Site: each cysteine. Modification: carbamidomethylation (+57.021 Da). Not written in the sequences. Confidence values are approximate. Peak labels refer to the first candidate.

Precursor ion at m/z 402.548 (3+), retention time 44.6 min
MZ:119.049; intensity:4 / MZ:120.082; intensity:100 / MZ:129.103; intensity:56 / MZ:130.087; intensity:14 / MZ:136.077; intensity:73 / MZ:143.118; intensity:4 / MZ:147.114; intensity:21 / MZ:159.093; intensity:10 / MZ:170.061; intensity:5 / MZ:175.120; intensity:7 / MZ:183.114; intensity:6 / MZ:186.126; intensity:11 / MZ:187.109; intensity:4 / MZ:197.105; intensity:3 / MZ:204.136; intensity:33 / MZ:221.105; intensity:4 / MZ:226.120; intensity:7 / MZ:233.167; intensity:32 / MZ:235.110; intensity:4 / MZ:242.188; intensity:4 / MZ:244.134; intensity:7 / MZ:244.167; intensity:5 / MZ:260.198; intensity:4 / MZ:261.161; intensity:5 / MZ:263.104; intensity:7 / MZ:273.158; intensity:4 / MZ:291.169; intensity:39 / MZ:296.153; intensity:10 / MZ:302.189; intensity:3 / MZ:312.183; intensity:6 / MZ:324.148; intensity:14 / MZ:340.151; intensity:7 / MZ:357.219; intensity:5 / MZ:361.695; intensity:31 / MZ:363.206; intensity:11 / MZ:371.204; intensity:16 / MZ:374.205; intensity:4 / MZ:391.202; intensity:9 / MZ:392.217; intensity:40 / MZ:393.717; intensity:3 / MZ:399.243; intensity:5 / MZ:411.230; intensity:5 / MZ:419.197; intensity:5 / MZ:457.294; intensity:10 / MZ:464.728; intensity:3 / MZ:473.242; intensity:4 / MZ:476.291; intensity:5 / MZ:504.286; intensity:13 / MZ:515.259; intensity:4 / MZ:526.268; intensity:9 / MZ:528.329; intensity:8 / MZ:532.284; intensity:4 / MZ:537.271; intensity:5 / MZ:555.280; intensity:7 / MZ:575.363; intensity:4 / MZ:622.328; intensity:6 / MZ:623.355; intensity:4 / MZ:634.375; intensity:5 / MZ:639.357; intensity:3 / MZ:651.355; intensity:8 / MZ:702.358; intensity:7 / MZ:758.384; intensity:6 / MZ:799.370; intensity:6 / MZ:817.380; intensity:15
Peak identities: 147.114 [y_1 +K]; 204.136 [y_2 +G]; 291.169 [y_3 +S]; 392.217 [y_4 +T]; 555.280 [y_5 +Y]; 702.358 [y_6 +F]; 817.380 [y_7 +D]; 473.242 [y_8^2+ +K]; 261.161 [b_2 +FI]; 504.286 [b_4 +KD]; 651.355 [b_5 +F]; 129.103 [y_1-18]; 130.087 [y_1-17]; 187.109 [y_2-17]; 273.158 [y_3-18]; 374.205 [y_4-18]; 537.271 [y_5-18]; 799.370 [y_7-18]; 464.728 [y_8-17^2+]; 186.126 [b_3-18^2+]; 244.134 [b_4-17^2+]; 233.167 [a_2]; 476.291 [a_4]; 235.110 [int(DF-28)]; 242.188 [int(IK)]; 263.104 [int(DF)]; 357.219 [int(IKD)]; 391.202 [int(KDF)]; 120.082 [imm F]; 136.077 [imm Y]
Sequence: FIKDFYTSGK [99%]
PTMs: none
Formula: C58H84N12O16
Calculated monoisotopic mass: 1204.6128 Da
Bond coverage: 8 of 9
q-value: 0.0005
Observed mass: 1204.622 Da

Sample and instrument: Protease for the digest: trypsin. Mass spectrometer: Orbitrap Fusion Lumos. Fragmentation method: HCD.